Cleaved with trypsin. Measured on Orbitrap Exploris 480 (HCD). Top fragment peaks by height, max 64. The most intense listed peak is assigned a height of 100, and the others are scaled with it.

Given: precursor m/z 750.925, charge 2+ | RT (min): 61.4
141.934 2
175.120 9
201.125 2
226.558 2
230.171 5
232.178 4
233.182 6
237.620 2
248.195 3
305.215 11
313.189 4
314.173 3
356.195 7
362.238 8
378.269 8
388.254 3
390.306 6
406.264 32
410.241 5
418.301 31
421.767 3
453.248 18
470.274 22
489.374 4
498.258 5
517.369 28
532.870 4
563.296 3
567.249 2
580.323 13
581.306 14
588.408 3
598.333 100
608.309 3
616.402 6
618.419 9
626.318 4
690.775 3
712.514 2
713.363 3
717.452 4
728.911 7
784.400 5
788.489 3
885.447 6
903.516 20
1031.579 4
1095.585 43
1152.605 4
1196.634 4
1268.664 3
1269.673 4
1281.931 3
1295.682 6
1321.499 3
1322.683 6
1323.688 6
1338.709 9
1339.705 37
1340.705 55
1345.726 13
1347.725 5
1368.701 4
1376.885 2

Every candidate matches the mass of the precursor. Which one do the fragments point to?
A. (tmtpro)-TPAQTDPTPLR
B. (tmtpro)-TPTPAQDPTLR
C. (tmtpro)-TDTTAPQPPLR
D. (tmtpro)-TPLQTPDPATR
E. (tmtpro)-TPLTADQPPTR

The answer is E. b and y ions that find a matching peak: 3 for A, 3 for B, 3 for C, 5 for D and 13 for E.

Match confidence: near certain, 99%
Identified fragments: 175.120 is y1, 305.215 is tag ion, 356.195 is y3-NH3, 378.269 is a1, 406.264 is b1, 453.248 is y4-NH3, 470.274 is y4, 498.258 is internal PLTAD, 580.323 is y5-H2O, 581.306 is y5-NH3, 588.408 is a3, 598.333 is y5, 616.402 is b3, 626.318 is internal PLTADQ, 713.363 is y6, 717.452 is b4, 784.400 is y7, 788.489 is b5, 885.447 is y8, 903.516 is b6, 1031.579 is b7, 1095.585 is y10